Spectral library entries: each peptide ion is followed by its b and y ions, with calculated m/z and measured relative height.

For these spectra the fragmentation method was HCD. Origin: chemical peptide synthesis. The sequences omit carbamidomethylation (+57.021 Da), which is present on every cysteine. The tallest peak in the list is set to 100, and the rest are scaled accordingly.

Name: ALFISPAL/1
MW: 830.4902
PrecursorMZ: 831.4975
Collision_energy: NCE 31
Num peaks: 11
132.102 2 y1+
185.128 23 b2+
203.139 10 y2+
300.192 100 y3+
332.197 83 b3+
387.224 52 y4+
445.281 13 b4+
532.313 17 b5+
629.366 4 b6+
647.376 2 y6+
700.403 3 b7+

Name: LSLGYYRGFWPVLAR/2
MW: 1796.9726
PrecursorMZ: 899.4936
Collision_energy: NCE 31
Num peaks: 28
175.119 100 y1+
201.123 18 b2+
246.156 16 y2+
359.240 11 y3+
371.229 6 b4+
534.292 5 b5+
551.319 4 y9++
555.361 46 y5+
622.317 7 b10++
632.851 8 y10++
670.843 18 b11++
714.383 4 y11++
720.377 8 b12++
741.441 21 y6+
742.893 6 y12++
799.436 8 y13++
812.438 3 b14++
842.952 3 y14++
853.457 23 b7+
888.509 13 y7+
910.478 4 b8+
945.531 60 y8+
1057.547 13 b9+
1243.626 30 b10+
1439.747 16 b12+
1552.831 8 b13+
1597.864 5 y13+
1623.868 18 b14+

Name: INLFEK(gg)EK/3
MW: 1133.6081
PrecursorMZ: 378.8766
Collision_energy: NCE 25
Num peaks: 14
147.113 14 y1+
228.134 83 b2+
276.155 14 y2+
341.218 30 b3+
397.706 15 y5++
454.248 22 y6++
488.287 5 b4+
494.759 3 b7++
511.269 23 y7++
518.293 46 y3+
647.336 64 y4+
794.404 100 y5+
859.467 3 b6+
907.488 11 y6+